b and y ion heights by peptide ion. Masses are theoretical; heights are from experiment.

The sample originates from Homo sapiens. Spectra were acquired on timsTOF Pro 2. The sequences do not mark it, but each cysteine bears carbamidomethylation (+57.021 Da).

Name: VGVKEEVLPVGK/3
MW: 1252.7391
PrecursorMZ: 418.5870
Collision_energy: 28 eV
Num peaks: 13
303.2027 38 y_3
384.2605 22 b_4
400.2554 100 y_4
499.7977 53 y_9++
513.3395 29 y_5
577.8426 48 y_11++
612.4079 29 y_6
642.3457 61 b_6
741.4141 35 b_7
741.4505 26 y_7
854.4982 21 b_8
870.4931 27 y_8
998.5881 22 y_9

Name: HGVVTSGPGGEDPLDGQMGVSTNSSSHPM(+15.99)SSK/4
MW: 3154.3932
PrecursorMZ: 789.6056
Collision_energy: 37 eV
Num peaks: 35
294.1561 42 b_3
321.1768 23 y_3
393.2245 30 b_4
396.7036 41 b_9++
425.2143 10 b_10++
489.7356 39 b_11++
494.2722 48 b_5
547.2491 26 b_12++
565.2650 27 y_5
581.3042 47 b_6
589.7590 36 y_11++
595.7755 27 b_13++
633.2750 28 y_12++
638.3256 100 b_7
711.3199 36 y_14++
735.3784 31 b_8
776.8401 32 y_15++
789.3560 24 y_7
792.3999 32 b_9
802.3710 24 b_17++
849.4213 23 b_10
867.8912 30 b_18++
869.3802 30 y_17++
876.3880 15 y_8
926.8936 20 y_18++
963.4200 12 y_9
978.4639 33 b_11
983.4357 49 y_19++
989.4522 13 b_21++
1031.9620 24 y_20++
1089.4755 30 y_21++
1093.4908 19 b_12
1178.5106 15 y_11
1211.0183 23 y_24++
1265.5426 23 y_12

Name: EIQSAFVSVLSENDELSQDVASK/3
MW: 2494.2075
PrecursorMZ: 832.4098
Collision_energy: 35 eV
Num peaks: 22
305.1819 67 y_3
404.2504 53 y_4
519.2773 61 y_5
529.2617 56 b_5
603.2858 65 y_11++
647.3359 78 y_6
676.3301 73 b_6
734.3679 67 y_7
767.8652 65 y_14++
775.3985 98 b_7
817.3994 96 y_15++
847.4520 73 y_8
860.9154 59 y_16++
862.4305 81 b_8
910.4496 28 y_17++
961.4989 16 b_9
976.4946 67 y_9
983.9838 100 y_18++
1074.5830 75 b_10
1091.5215 47 y_10
1127.0477 39 y_21++
1205.5645 60 y_11

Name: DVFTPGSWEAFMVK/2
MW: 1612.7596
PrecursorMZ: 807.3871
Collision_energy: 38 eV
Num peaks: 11
362.1711 12 b_3
377.2217 71 y_3
463.2187 93 b_4
524.2901 88 y_4
595.3272 51 y_5
724.3698 87 y_6
910.4492 51 y_7
997.4811 72 y_8
1151.5554 100 y_10
1237.5524 52 b_11
1252.6030 37 y_11

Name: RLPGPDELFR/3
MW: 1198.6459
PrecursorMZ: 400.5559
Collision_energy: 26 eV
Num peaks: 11
270.1924 35 b_2
322.1874 47 y_2
424.2667 100 b_4
435.2714 49 y_3
465.7376 34 y_8++
522.2797 51 y_9++
564.3140 77 y_4
636.3464 67 b_6
679.3409 49 y_5
776.3937 42 y_6
833.4152 37 y_7

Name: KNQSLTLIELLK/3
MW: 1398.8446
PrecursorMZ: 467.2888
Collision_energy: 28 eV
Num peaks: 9
373.2809 5 y_3
458.2358 5 b_4
502.3235 85 y_4
571.3198 45 b_5
615.4076 100 y_5
672.3675 66 b_6
728.4916 69 y_6
785.4516 32 b_7
829.5393 52 y_7

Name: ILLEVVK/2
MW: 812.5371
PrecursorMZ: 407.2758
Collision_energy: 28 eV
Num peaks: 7
227.1754 74 b_2
246.1812 96 y_2
345.2496 100 y_3
469.3021 79 b_4
474.2922 90 y_4
587.3763 72 y_5
700.4603 85 y_6